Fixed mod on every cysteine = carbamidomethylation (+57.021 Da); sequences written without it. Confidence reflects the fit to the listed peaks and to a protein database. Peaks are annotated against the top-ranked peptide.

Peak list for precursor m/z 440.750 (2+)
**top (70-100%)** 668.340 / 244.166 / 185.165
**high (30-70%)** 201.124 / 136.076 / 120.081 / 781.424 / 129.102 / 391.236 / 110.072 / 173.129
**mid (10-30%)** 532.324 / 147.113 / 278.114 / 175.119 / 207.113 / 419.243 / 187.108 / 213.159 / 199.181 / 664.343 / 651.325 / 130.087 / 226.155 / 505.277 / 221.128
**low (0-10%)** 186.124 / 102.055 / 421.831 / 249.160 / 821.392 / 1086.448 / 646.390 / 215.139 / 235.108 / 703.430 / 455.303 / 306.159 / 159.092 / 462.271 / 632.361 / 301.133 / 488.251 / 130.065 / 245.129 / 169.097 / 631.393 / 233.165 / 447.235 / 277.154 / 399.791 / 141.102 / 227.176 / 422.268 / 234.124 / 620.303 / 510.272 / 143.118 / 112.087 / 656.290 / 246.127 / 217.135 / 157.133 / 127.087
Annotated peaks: 668.340 y(5); 244.166 y(2); 185.165 a(2); 136.076 imm. Y; 120.081 imm. F; 781.424 y(6); 129.102 y(1)-H2O; 391.236 y(3); 147.113 y(1); 278.114 int. YN; 213.159 b(2); 130.087 y(1)-NH3; 226.155 y(2)-H2O; 505.277 y(4); 249.160 int. LY-CO; 488.251 y(4)-NH3; 245.129 int. FP; 277.154 int. LY; 620.303 b(5)-NH3; 217.135 int. FP-CO
Sequence: VLYNFPK (near certain)
PTMs: none | Elemental formula: C44H65N9O10 | Share of listed intensity explained: 58% | Backbone bonds with an ion: 6 of 6 | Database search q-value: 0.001 | Protein: Calpain-like cysteine peptidase, putative cysteine peptidase, Clan CA, family C2, putative (TB927.1.2100, Q4GZ11) | Organism: Trypanosoma brucei | Observed mass: 879.485 Da

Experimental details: This sample is of Trypanosoma brucei origin. Conditions of this sample: material: cells; time: bloodstream form. Digestion: trypsin. These spectra were measured on Q Exactive. Note that fragments of known charge are reported as if singly charged.